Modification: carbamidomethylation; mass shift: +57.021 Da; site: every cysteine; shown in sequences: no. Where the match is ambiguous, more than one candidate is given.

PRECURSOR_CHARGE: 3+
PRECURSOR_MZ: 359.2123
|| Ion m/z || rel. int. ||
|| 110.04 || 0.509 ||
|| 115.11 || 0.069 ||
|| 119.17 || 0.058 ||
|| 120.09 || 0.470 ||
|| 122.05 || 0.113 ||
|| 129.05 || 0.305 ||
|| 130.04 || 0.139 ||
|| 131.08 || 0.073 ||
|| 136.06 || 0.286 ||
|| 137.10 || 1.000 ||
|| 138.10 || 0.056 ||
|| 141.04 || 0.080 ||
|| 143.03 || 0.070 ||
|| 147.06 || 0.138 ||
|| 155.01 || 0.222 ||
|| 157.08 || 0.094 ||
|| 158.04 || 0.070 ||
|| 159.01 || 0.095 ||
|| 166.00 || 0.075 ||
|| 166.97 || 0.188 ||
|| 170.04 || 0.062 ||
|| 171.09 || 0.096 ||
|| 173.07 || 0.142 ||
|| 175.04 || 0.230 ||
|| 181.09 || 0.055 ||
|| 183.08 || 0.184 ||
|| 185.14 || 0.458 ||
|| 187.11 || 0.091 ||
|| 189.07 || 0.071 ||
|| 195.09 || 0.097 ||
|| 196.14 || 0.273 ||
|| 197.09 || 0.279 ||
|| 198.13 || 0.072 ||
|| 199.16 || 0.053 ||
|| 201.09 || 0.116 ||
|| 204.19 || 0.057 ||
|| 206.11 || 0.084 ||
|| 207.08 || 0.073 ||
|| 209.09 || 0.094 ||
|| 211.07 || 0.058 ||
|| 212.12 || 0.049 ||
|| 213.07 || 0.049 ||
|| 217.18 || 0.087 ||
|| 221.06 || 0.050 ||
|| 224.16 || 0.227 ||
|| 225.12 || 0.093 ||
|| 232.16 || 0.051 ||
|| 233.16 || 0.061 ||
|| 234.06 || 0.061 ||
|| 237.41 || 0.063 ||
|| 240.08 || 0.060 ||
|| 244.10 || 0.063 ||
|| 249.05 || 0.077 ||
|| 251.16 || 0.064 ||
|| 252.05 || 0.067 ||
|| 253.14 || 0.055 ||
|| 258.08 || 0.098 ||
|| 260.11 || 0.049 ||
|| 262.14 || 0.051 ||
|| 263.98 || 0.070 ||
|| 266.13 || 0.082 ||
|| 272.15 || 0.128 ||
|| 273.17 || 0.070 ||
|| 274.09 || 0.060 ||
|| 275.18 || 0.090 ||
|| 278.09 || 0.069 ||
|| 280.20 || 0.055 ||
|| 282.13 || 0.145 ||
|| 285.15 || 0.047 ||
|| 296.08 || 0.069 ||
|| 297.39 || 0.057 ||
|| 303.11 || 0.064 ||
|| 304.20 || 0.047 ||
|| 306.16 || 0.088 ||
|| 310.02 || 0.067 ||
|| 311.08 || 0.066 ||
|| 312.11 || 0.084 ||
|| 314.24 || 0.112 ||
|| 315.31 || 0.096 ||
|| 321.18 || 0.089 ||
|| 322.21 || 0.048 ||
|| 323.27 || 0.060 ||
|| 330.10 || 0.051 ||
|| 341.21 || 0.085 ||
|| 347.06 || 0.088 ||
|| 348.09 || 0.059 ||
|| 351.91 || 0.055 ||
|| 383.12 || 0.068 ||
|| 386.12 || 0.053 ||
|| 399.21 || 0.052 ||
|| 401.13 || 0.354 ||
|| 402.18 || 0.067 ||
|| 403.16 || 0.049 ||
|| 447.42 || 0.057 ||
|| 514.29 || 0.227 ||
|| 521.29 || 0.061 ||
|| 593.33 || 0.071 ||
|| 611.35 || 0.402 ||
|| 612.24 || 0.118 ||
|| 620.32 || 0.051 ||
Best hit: QLSK[+8.0142]PLSER[+10.0083]
How sure: 0.98
Lower-ranked matches: none close
Modifications: a heavy SILAC label on K4 and a heavy SILAC label on R9
Backbone bonds with an ion: 5 of 8
Protein: Phosphofurin acidic cluster sorting protein 1 (PACS1, Q6VY07)
Protein's organism: Homo sapiens
Precursor neutral mass: 1074.615 Da
Stretches of unproven order: Q1-K4
Marked peaks: y1 (185.14), y5 (611.35), y3 (401.13), y4 (514.29), b2-H2O or b4-H2O²⁺ (224.16), y5 iso1 (612.24), y2 (314.24), y5²⁺ (306.16), y3 iso1 (402.18)

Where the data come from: The sample material stems from Homo sapiens. The peptides were measured on Orbitrap Fusion. Expect fragment mass errors of up to 0.5 m/z.